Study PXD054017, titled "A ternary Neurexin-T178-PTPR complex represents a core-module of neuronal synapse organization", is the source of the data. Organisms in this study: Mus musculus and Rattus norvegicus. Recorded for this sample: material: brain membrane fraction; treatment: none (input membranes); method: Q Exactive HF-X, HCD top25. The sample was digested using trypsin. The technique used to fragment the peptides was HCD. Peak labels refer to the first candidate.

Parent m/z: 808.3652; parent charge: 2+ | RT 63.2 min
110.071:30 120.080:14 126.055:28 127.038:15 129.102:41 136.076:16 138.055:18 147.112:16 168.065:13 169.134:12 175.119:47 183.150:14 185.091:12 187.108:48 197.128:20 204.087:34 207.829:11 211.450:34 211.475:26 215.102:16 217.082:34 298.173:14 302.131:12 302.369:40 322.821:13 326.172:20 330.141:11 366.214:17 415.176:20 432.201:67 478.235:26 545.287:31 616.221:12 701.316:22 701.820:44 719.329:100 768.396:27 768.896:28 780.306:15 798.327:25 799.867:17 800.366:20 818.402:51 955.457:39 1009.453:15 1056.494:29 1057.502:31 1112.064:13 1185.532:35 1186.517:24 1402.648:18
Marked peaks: 110.071 imm. H; 175.119 y(1)+; 187.108 a(2)+; 215.102 b(2)+; 217.082 SE internal; 302.131 b(3)+; 415.176 y(3)-NH3+; 432.201 y(3)+; 478.235 y(7)++; 545.287 y(4)+; 701.316 y(11)++; 719.329 y(5)+; 780.306 b(7)-H2O+; 798.327 b(7)+; 818.402 y(6)+; 955.457 y(7)+; 1056.494 y(8)+; 1057.502 y(8)+ isotope; 1185.532 y(9)+; 1186.517 y(9)+ isotope
Proposed peptide: DVSEETHVC[Propionamide]LPC[Carbamidomethyl]R
Estimated probability: 0.90
PTMs: propionamide on C9 and carbamidomethylation on C12; Share of listed intensity explained: 53%; Cleavages seen: 10 of 12; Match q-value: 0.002; Source protein: Metabotropic glycine receptor (Gpr158, Q8C419); Position in protein: 384-396; Organism: Mus musculus; Residues the ladder does not order: D1-V2, P11-C12